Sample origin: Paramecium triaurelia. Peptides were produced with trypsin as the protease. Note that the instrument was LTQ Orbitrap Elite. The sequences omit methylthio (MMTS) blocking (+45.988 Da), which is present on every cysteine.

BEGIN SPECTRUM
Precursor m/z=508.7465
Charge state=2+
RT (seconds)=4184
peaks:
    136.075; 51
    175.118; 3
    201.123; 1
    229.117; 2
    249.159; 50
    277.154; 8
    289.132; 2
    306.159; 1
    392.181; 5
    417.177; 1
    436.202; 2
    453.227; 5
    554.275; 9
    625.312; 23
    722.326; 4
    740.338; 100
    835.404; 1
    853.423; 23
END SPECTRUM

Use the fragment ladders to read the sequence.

Precursor: m/z 508.7465; charge: 2+; neutral mass: 1015.478 Da.

Stepping through the y ions from the C-terminus, beginning from water plus a proton (19.018):
y1 175.118: +156.100 = R
y2 306.159: +131.041 = M
y3 453.227: +147.068 = F
y4 554.275: +101.048 = T
y5 625.312: +71.037 = A
y6 740.338: +115.026 = D
y7 853.423: +113.085 = L/I
Last y -> MH+ (whole peptide): 163.06 = Y

Beginning at a proton (1.007), read the b ions from the N-terminus:
b2 277.154: +276.147 = possibly L/I + Y
b3 392.181: +115.027 = D

The matched sequence, YLDATFMR, has a theoretical mass of 1015.480 Da. The ladders do not distinguish L from I.

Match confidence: confident, 99%
Interpreted peaks:
y1	175.12
y2	306.16
y3	453.23
y4	554.28
y5	625.31
y6	740.34
y7	853.42
b2	277.15
b3	392.18
y2-NH3	289.13
y3-NH3	436.20
y6-H2O	722.33
y7-H2O	835.40
a2	249.16
internal LD-CO	201.12
internal LD	229.12
Imm-Y	136.08